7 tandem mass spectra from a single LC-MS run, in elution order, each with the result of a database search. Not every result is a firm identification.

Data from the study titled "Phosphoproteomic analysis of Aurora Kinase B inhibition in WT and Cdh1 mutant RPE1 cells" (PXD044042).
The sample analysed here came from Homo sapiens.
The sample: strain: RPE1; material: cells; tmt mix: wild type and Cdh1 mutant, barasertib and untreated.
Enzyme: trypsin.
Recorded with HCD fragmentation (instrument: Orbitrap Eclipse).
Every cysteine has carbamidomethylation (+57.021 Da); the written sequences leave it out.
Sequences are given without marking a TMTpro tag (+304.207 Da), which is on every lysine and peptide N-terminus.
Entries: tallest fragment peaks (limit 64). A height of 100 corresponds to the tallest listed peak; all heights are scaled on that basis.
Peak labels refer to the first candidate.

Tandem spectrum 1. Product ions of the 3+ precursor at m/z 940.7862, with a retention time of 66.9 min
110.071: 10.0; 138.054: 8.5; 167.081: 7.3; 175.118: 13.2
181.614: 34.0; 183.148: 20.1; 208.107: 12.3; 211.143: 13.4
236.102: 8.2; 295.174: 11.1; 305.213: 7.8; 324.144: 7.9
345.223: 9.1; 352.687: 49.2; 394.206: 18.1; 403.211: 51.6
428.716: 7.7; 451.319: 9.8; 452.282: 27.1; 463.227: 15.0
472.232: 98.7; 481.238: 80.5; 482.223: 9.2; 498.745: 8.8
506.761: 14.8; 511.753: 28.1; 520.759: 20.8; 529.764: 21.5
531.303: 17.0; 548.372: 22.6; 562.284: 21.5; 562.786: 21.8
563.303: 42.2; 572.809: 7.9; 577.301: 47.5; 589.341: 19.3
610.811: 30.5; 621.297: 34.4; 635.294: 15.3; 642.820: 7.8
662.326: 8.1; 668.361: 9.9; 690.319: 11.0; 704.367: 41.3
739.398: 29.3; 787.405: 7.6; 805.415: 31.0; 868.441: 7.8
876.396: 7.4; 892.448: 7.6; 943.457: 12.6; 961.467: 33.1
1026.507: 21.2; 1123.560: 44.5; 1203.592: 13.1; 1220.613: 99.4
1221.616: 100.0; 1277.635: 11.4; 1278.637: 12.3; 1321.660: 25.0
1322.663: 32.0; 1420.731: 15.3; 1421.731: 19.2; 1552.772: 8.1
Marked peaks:
175.118,y(1)+
345.223,y(3)+
531.303,y(4)+
668.361,y(5)+
739.398,y(6)+
868.441,y(7)+
1026.507,y(9)+
1123.560,y(10)+
562.284,y(10)++
1220.613,y(11)+
610.811,y(11)++
1321.660,y(12)+
1420.731,y(13)+
452.282,b(1)+
589.341,b(2)+
295.174,b(2)++
704.367,b(3)+
352.687,b(3)++
805.415,b(4)+
403.211,b(4)++
892.448,b(5)+
635.294,b(8)++
1203.592,y(11)-NH3+
787.405,b(4)-H2O+
394.206,b(4)-H2O++
961.467,b(6)-H3PO4+
481.238,b(6)-H3PO4++
529.764,b(7)-H3PO4++
183.148,int PL-CO
211.143,int PL
324.144,int HW
482.223,int PPSAE
110.071,immonium H
305.213,intact tag
562.786,y(10)++ M+1
1221.616,y(11)+ M+1
1322.663,y(12)+ M+1
1421.731,y(13)+ M+1
Candidate sequences: {"FHDTSS[+79.9663]PLMVTPPSAEAHWAVR": "98%"}
Calculated monoisotopic mass: 2819.3427 Da | Bond coverage: 17 of 21

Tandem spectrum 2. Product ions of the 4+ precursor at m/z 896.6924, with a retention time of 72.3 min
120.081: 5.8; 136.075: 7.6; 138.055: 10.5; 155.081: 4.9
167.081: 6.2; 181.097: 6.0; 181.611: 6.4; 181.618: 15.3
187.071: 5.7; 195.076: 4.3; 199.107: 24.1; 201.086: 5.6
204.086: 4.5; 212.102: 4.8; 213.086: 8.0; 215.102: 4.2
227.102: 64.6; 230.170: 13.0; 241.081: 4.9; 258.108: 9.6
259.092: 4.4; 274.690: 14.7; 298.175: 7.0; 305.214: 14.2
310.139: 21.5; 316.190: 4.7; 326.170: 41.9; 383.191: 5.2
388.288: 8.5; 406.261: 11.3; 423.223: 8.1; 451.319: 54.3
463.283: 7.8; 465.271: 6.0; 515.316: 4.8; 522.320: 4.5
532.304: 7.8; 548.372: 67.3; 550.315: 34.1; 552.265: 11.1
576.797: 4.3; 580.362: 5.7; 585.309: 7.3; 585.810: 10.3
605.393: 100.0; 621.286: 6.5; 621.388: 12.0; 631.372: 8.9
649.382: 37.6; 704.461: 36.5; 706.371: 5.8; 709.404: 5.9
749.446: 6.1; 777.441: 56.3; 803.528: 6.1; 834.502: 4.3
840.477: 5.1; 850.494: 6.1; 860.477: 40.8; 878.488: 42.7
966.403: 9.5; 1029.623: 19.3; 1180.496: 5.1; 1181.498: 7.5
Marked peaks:
451.319,y(1)+
548.372,y(2)+
274.690,y(2)++
605.393,y(3)+
704.461,y(4)+
803.528,y(5)+
1029.623,y(7)+
515.316,y(7)++
406.261,b(1)+
463.283,b(2)+
550.315,b(3)+
649.382,b(4)+
777.441,b(5)+
532.304,b(3)-H2O+
631.372,b(4)-H2O+
860.477,b(6)-H3PO4+
522.320,a(3)+
621.388,a(4)+
749.446,a(5)+
155.081,int GP
187.071,int DA
199.107,int PE-CO
201.086,int AE
213.086,int PD
215.102,int VD
227.102,int PE
241.081,int EE-H2O
258.108,int DAA
259.092,int EE
310.139,int PPD
326.170,int PDL
423.223,int PPDL
552.265,int PPDLE
305.214,intact tag
Candidate sequences: {"TGSVQT[+79.9663]PPDLESSEEVDAAEGAPEVVGPK": "65%", "TGSVQTPPDLES[+79.9663]SEEVDAAEGAPEVVGPK": "10%", "TGSVQTPPDLESS[+79.9663]EEVDAAEGAPEVVGPK": "10%"}
These differ only in where the modification sits.

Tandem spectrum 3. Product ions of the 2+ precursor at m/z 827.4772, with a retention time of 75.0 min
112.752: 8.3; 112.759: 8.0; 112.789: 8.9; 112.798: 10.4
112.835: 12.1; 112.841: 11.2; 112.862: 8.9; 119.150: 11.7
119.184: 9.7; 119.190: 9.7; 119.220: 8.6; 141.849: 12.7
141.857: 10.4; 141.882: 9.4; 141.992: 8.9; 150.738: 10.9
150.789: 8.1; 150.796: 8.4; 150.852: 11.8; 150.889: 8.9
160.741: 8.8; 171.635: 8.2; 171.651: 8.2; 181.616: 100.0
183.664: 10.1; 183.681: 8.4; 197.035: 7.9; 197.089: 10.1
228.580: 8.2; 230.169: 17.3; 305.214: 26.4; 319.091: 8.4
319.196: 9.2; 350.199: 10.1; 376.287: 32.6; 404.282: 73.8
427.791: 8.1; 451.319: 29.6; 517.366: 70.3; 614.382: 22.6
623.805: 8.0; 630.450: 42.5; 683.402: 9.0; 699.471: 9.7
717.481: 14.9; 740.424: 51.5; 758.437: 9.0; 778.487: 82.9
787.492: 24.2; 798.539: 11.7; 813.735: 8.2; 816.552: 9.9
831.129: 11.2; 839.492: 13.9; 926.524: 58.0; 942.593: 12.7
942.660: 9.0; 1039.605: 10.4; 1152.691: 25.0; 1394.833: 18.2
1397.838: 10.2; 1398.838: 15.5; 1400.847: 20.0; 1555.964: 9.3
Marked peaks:
451.319,y(1)+
614.382,y(2)+
404.282,b(1)+
517.366,b(2)+
630.450,b(3)+
717.481,b(4)+
816.552,b(5)+
683.402,y(3)-H3PO4+
740.424,y(4)-H3PO4+
839.492,y(5)-H3PO4+
926.524,y(6)-H3PO4+
1039.605,y(7)-H3PO4+
1152.691,y(8)-H3PO4+
699.471,b(4)-H2O+
798.539,b(5)-H2O+
942.593,b(7)-H3PO4+
376.287,a(1)+
778.487,p-H3PO4++
305.214,intact tag
Candidate sequences: {"VLISVGS[+79.9663]YK": "99%"}
Calculated monoisotopic mass: 1652.9400 Da | Bond coverage: 7 of 8

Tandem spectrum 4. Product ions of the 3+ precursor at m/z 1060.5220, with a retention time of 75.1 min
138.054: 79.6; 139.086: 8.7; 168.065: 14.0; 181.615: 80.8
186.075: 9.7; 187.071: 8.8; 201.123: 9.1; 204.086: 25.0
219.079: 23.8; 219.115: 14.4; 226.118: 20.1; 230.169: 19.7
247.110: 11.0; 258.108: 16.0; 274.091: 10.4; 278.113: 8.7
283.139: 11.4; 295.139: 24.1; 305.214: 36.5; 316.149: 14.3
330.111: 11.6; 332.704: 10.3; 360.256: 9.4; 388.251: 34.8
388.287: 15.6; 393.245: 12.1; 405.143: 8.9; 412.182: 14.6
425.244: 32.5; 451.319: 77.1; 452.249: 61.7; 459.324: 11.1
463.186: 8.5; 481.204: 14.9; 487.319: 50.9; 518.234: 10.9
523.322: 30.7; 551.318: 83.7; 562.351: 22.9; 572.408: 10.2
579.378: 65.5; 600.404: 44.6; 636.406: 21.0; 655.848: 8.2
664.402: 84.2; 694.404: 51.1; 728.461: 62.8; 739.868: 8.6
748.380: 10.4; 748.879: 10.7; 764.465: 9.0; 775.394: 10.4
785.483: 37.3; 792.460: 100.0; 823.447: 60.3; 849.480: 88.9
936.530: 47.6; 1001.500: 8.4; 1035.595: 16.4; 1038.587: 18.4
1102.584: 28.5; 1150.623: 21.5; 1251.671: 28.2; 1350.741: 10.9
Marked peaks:
451.319,y(1)+
579.378,y(2)+
694.404,y(3)+
823.447,y(4)+
936.530,y(5)+
1035.595,y(6)+
1150.623,y(7)+
1251.671,y(8)+
1350.741,y(9)+
452.249,b(1)+
551.318,b(2)+
664.402,b(3)+
792.460,b(4)+
849.480,b(5)+
562.351,y(2)-NH3+
487.319,b(2)-CH4SO+
600.404,b(3)-CH4SO+
728.461,b(4)-CH4SO+
785.483,b(5)-CH4SO+
1102.584,b(8)-H3PO4+
523.322,a(2)+
636.406,a(3)+
764.465,a(4)+
187.071,int GE
201.123,int VT
219.079,int AM[+15.9949]
219.115,int M[+15.9949]V-CO
226.118,int PQ
247.110,int M[+15.9949]V
258.108,int GEA
283.139,int QGP
316.149,int VTD
405.143,int GEAM[+15.9949]
412.182,int PQGE
463.186,int M[+15.9949]VTD
305.214,intact tag
Candidate sequences: {"M[+15.9949]VIQGPSS[+79.9663]PQGEAM[+15.9949]VTDVLEDQK": "70%", "M[+15.9949]VIQGPS[+79.9663]SPQGEAM[+15.9949]VTDVLEDQK": "25%"}
These differ only in where the modification sits.

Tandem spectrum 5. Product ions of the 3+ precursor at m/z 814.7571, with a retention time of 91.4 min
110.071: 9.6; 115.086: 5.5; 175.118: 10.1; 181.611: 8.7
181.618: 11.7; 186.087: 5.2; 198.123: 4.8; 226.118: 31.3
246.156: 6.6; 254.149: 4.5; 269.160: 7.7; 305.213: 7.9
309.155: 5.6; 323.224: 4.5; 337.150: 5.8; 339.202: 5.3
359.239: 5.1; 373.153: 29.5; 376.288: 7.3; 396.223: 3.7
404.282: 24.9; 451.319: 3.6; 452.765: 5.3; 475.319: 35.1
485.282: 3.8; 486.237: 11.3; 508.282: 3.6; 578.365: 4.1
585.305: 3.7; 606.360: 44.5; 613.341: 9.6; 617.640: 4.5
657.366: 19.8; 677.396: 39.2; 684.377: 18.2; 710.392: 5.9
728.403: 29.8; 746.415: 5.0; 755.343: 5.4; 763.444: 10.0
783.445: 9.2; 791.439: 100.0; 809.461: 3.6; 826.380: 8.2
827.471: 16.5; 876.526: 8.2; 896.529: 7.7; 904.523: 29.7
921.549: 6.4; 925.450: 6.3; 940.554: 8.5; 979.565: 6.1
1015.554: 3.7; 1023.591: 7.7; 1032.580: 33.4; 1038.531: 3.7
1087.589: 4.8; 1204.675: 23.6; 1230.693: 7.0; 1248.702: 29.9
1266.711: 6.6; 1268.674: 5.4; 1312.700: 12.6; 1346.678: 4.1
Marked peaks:
175.118,y(1)+
246.156,y(2)+
359.239,y(3)+
755.343,y(7)+
826.380,y(8)+
925.450,y(9)+
1038.531,y(10)+
404.282,b(1)+
475.319,b(2)+
606.360,b(3)+
677.396,b(4)+
791.439,b(5)+
904.523,b(6)+
1032.580,b(7)+
657.366,y(7)-H3PO4+
728.403,y(8)-H3PO4+
827.471,y(9)-H3PO4+
940.554,y(10)-H3PO4+
1087.589,y(11)-H3PO4+
1312.700,y(13)-H3PO4+
1346.678,y(13)-CH4SO+
1015.554,b(7)-NH3+
376.288,a(1)+
578.365,a(3)+
763.444,a(5)+
876.526,a(6)+
186.087,int AN
198.123,int QP-CO
226.118,int QP
339.202,int IQP
373.153,int PQM[+15.9949]
486.237,int PQM[+15.9949]L
585.305,int PQM[+15.9949]LV
305.213,intact tag
Candidate sequences: {"VAMANIQPQM[+15.9949]LVAGATS[+79.9663]IAR": "65%", "VAMANIQPQM[+15.9949]LVAGAT[+79.9663]SIAR": "30%"}
These differ only in where the modification sits.

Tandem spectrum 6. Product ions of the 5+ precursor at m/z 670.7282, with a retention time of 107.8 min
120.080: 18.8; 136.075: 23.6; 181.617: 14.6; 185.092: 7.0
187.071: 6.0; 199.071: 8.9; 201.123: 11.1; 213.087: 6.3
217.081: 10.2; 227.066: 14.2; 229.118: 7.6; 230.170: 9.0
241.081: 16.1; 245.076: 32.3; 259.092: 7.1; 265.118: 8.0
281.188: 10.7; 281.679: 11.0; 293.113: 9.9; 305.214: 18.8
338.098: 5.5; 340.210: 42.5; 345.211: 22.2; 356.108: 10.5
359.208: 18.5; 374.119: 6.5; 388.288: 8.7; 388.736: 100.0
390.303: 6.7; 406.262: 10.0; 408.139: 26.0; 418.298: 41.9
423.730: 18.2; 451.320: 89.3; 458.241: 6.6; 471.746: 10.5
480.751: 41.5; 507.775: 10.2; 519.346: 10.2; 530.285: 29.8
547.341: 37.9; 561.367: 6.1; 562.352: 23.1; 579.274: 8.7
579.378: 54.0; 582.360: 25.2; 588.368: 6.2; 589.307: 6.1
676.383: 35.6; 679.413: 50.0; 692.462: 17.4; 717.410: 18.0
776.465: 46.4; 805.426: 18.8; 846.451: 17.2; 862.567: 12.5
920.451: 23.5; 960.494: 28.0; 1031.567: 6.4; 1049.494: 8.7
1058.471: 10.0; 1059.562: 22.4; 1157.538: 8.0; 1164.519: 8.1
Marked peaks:
451.320,y(1)+
579.378,y(2)+
692.462,y(3)+
862.567,y(5)+
418.298,b(1)+
547.341,b(2)+
676.383,b(3)+
805.426,b(4)+
920.451,b(5)+
1049.494,b(6)+
1164.519,b(7)+
561.367,y(2)-H2O+
562.352,y(2)-NH3+
281.679,y(2)-NH3++
390.303,a(1)+
519.346,a(2)+
356.108,int EED-H2O
374.119,int EED
120.080,immonium F
305.214,intact tag
Candidate sequences: {"LEEEDEDEEDGESGCTFLVGLIQK": "90%"}
Calculated monoisotopic mass: 3348.6052 Da | Bond coverage: 11 of 23

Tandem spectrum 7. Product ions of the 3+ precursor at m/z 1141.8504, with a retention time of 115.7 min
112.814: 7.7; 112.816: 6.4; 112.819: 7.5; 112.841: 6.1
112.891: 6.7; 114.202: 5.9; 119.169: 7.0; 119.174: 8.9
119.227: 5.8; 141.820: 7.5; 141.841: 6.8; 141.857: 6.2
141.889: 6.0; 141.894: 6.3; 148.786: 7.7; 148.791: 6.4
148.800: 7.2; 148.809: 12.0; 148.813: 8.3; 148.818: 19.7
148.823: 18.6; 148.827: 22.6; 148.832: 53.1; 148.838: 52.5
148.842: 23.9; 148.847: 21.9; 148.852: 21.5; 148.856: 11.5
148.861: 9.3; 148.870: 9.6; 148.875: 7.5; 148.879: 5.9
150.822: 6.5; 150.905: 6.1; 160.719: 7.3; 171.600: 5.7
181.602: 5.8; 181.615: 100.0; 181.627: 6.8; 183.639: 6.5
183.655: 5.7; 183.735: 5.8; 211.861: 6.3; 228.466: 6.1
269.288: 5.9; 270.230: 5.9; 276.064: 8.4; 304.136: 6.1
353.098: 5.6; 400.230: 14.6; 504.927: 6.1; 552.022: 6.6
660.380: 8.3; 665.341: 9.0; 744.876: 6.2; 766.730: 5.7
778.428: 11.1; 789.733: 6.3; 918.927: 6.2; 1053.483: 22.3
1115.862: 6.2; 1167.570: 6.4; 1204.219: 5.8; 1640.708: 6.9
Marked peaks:
400.230,y(4)+
660.380,y(6)+
665.341,b(4)+
778.428,b(5)+
1053.483,b(7)+
Candidate sequences: {"ASSDLCDLVS[+79.9663]NQSAEGLLEDCDLFGPAR": "35%", "ASSDLCDLVSNQS[+79.9663]AEGLLEDCDLFGPAR": "25%"}
These differ only in where the modification sits.